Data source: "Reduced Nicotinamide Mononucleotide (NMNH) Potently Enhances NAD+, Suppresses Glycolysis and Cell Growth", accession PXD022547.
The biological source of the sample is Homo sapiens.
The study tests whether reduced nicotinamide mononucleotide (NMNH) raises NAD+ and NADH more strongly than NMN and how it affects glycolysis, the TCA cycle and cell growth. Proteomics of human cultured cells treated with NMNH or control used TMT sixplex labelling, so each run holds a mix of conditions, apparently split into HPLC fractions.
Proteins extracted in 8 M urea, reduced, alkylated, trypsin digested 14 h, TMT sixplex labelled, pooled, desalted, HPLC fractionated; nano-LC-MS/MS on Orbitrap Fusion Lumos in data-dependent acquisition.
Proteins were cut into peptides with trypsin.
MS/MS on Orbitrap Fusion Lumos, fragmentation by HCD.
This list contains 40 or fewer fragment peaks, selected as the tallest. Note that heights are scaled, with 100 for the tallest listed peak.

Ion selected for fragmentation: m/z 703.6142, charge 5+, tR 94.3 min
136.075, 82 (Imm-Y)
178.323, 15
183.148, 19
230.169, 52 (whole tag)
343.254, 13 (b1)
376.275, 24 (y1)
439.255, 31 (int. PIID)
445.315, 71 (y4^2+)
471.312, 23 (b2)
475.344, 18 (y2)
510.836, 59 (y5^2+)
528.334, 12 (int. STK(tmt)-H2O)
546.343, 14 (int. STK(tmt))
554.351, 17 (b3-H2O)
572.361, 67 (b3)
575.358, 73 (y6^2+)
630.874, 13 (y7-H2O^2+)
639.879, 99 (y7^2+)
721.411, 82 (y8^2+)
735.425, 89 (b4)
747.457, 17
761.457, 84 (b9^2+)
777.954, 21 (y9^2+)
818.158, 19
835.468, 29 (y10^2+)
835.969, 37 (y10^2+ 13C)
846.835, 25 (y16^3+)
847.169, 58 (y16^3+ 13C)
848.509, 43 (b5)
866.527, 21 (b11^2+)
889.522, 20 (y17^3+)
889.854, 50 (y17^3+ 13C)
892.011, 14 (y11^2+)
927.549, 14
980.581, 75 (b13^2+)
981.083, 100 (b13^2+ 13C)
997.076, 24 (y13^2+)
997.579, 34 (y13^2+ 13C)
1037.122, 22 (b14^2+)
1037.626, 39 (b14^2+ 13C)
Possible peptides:
1. (tmt)-IQTYLQSTK(tmt)PIIDLYEEMGK(tmt)VK(tmt) (prob. 99%)
Precursor error: +0.2 ppm
Explained intensity: 95%
Bond coverage: 17 of 21
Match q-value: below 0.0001
Protein: UMP-CMP kinase (CMPK1, P30085)
Position in protein: 152-173
Measured neutral mass: 3513.035 Da
Stretches of unproven order: S7-K9, P10-I11, G19-K20